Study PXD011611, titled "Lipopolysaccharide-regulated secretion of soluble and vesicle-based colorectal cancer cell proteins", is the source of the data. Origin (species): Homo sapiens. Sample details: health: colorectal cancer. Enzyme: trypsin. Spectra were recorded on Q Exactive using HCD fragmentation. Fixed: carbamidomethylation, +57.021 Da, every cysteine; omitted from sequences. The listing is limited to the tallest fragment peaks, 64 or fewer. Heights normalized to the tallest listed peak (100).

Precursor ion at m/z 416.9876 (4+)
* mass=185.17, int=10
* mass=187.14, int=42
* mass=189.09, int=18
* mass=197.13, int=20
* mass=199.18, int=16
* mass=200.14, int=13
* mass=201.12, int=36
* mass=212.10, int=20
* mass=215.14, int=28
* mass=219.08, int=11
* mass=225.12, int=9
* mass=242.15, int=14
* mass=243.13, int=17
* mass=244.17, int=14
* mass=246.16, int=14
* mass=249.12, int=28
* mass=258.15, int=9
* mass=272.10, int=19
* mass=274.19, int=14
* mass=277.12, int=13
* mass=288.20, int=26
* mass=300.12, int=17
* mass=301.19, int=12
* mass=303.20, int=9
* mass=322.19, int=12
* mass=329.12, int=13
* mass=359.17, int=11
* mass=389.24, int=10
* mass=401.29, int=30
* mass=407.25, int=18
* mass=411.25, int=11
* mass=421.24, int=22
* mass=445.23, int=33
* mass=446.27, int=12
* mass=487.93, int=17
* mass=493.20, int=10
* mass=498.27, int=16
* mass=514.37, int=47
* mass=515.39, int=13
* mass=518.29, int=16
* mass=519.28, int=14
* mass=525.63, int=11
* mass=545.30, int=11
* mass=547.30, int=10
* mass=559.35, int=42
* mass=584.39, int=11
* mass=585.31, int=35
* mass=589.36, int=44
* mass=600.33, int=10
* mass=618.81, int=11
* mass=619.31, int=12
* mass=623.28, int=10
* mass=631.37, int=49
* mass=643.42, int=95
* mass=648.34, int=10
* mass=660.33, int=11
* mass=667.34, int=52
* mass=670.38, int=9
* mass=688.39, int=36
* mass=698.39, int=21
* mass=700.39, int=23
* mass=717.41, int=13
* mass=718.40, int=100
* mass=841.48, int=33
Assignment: M(+15.99)KLLTHNLLSSHVR
Posterior probability: 90%
Chemical formula: C72H125N23O20S
Calculated monoisotopic mass: 1663.9192 Da
Matched intensity: 7%
Backbone bonds with an ion: 5 of 13
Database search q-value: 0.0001
Measured neutral mass: 1663.921 Da
Order not fixed by the main ion series: M1-L8, V13-R14
Identified fragments:
* mass=185.17, int=10, ann=?
* mass=187.14, int=42, ann=?
* mass=189.09, int=18, ann=?
* mass=197.13, int=20, ann=?
* mass=199.18, int=16, ann=?
* mass=200.14, int=13, ann=?
* mass=201.12, int=36, ann=?
* mass=212.10, int=20, ann=?
* mass=215.14, int=28, ann=?
* mass=219.08, int=11, ann=?
* mass=225.12, int=9, ann=?
* mass=242.15, int=14, ann=?
* mass=243.13, int=17, ann=?
* mass=244.17, int=14, ann=?
* mass=246.16, int=14, ann=?
* mass=249.12, int=28, ann=?
* mass=258.15, int=9, ann=?
* mass=272.10, int=19, ann=?
* mass=274.19, int=14, ann=y2
* mass=277.12, int=13, ann=?
* mass=288.20, int=26, ann=?
* mass=300.12, int=17, ann=?
* mass=301.19, int=12, ann=?
* mass=303.20, int=9, ann=?
* mass=322.19, int=12, ann=?
* mass=329.12, int=13, ann=?
* mass=359.17, int=11, ann=?
* mass=389.24, int=10, ann=?
* mass=401.29, int=30, ann=?
* mass=407.25, int=18, ann=?
* mass=411.25, int=11, ann=y3
* mass=421.24, int=22, ann=?
* mass=445.23, int=33, ann=?
* mass=446.27, int=12, ann=?
* mass=487.93, int=17, ann=?
* mass=493.20, int=10, ann=?
* mass=498.27, int=16, ann=y4
* mass=514.37, int=47, ann=?
* mass=515.39, int=13, ann=?
* mass=518.29, int=16, ann=?
* mass=519.28, int=14, ann=?
* mass=525.63, int=11, ann=?
* mass=545.30, int=11, ann=?
* mass=547.30, int=10, ann=?
* mass=559.35, int=42, ann=?
* mass=584.39, int=11, ann=?
* mass=585.31, int=35, ann=y5
* mass=589.36, int=44, ann=?
* mass=600.33, int=10, ann=?
* mass=618.81, int=11, ann=?
* mass=619.31, int=12, ann=?
* mass=623.28, int=10, ann=?
* mass=631.37, int=49, ann=?
* mass=643.42, int=95, ann=?
* mass=648.34, int=10, ann=?
* mass=660.33, int=11, ann=?
* mass=667.34, int=52, ann=?
* mass=670.38, int=9, ann=?
* mass=688.39, int=36, ann=?
* mass=698.39, int=21, ann=y6
* mass=700.39, int=23, ann=?
* mass=717.41, int=13, ann=?
* mass=718.40, int=100, ann=?
* mass=841.48, int=33, ann=?